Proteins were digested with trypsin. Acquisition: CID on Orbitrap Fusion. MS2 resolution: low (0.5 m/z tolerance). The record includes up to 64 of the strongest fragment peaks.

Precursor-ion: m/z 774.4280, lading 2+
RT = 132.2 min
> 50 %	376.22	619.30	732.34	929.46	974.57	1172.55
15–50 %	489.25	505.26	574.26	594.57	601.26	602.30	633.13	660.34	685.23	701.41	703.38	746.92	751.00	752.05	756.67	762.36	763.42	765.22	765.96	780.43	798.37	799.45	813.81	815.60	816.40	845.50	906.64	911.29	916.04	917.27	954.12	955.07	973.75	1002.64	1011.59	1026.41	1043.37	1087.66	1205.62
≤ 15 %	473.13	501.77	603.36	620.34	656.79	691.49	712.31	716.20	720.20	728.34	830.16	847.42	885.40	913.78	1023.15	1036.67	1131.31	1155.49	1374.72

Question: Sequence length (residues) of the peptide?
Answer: A total of 11 residues.

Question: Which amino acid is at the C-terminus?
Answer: It is lysine (K).

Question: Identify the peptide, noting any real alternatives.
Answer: VEMTLEILNEK[TMT6plex]
P(correct): 0.99
Not ruled out: none in contention

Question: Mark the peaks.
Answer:
ion	m/z
y_1	376.22
y_2	505.26
b_5	574.26
y_3-NH3	602.30
y_3	619.30
y_3 isotope	620.34
y_9++	660.34
b_6-H2O	685.23
b_6	703.38
y_4	732.34
b_7-H2O	798.37
b_7-H2O isotope	799.45
b_7	816.40
y_5	845.50
b_8	929.46
y_6	974.57
b_9-NH3	1026.41
b_9	1043.37
y_7	1087.66
b_10-NH3	1155.49
b_10	1172.55

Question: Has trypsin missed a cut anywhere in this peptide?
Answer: None were missed.

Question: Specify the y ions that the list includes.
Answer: y1, y2, y3, y4, y5, y6, y7 and y9.

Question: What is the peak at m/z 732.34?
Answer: That's y_4 at m/z 732.34, in other words the last 4 residues (LNEK), charge 1+.

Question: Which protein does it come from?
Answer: Myoferlin (MYOF, Q9NZM1), residues 1966 to 1976.